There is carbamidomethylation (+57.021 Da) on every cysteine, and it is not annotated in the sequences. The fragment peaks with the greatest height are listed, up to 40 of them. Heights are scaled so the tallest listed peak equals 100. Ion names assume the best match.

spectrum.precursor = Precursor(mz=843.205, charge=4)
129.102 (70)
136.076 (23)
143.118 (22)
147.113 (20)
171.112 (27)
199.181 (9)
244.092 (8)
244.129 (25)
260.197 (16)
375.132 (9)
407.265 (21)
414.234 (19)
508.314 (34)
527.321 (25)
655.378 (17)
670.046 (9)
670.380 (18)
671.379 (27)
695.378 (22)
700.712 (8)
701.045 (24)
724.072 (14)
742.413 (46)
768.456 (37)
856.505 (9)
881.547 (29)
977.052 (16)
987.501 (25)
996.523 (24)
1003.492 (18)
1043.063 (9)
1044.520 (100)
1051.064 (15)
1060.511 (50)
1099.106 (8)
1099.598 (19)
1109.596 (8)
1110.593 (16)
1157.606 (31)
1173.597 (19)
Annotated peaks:
147.113 → y1 +K
260.197 → y2 +L
407.265 → y3 +F
508.314 → y4 +T
671.379 → y5 +Y
742.413 → y6 +A
1003.492 → y9 +GGM[Oxidation]
1060.511 → y10 +G
1173.597 → y11 +I
171.112 → b2 +VA
414.234 → b4 +DK
527.321 → b5 +I
655.378 → b6 +Q
768.456 → b7 +L
881.547 → b8 +I
977.052 → b17²⁺
695.378 → b18³⁺ +M
1099.106 → b19²⁺ +I
129.102 → y1-H2O
1109.596 → y11-CH4SO
143.118 → a2
244.092 → NE internal
244.129 → DK internal
375.132 → NEM internal
136.076 → immonium Y
1099.598 → b19²⁺ M+1
First choice: VADKIQLIKNMLDKVNEMIIGGGM[Oxidation]AYTFLK
Conf.: medium, 75%
Other candidates: VADKIQLIKNMLDKVNEM[Oxidation]IIGGGMAYTFLK [very low, 20%]
The doubt is over which residue is modified.
Source protein: Phosphoglycerate kinase 2 (PGK2, P07205)
Position in protein: 217-246
Neutral mass: 3368.791 Da

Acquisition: This sample is of Homo sapiens origin. Protease used: trypsin. These are HCD spectra.